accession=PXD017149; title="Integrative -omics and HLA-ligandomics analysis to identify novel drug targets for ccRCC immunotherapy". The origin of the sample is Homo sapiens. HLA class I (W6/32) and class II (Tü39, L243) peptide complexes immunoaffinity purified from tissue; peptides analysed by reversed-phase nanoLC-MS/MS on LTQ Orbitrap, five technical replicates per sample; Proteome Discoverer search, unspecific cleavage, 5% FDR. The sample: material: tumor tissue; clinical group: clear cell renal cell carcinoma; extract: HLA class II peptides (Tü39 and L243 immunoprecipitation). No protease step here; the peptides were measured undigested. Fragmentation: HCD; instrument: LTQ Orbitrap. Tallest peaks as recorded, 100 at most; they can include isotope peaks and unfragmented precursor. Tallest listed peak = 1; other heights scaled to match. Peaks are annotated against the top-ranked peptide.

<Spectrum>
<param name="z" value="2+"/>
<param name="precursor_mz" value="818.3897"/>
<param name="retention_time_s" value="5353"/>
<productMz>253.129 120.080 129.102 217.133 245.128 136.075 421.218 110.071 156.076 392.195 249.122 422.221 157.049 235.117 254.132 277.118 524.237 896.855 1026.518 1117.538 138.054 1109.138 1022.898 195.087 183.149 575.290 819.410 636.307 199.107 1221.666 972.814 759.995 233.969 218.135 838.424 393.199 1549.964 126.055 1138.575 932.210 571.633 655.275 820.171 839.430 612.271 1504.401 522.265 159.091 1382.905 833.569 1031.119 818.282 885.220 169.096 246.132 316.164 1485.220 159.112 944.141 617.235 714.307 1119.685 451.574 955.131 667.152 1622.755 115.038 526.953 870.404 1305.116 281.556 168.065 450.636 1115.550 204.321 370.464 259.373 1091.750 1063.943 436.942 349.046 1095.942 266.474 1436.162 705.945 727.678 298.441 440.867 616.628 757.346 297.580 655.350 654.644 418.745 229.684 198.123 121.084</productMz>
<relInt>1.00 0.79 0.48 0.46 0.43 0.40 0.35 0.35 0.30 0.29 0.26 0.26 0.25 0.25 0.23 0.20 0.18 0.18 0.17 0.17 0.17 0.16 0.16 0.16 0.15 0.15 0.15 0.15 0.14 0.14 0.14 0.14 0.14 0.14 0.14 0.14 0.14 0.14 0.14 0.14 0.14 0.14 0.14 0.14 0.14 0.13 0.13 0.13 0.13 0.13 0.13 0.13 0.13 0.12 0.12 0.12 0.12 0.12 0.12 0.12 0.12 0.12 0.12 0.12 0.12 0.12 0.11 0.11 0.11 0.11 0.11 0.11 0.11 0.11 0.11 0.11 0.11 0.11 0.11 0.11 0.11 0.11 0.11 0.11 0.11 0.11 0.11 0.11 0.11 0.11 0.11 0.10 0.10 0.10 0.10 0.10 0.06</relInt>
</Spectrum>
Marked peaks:
110.07: imm H
120.08: imm F
121.08: imm F isotope
156.08: y1
235.12: y2-H2O
249.12: a2
253.13: y2
254.13: y2 isotope
277.12: b2
392.20: internal PFF
393.20: internal PFF isotope
421.22: y4
522.27: y5
575.29: y6-H2O
Sequence: FEPFFMMIATPAPH
Match probability: 90%
Competing matches: none found
PTMs: none
Elemental formula: C79H110N16O18S2
Backbone bonds with an ion: 5 of 13
Species: Homo sapiens
Neutral mass: 1634.765 Da
Order taken from the database: F1-E2, P3-A9, P11-A12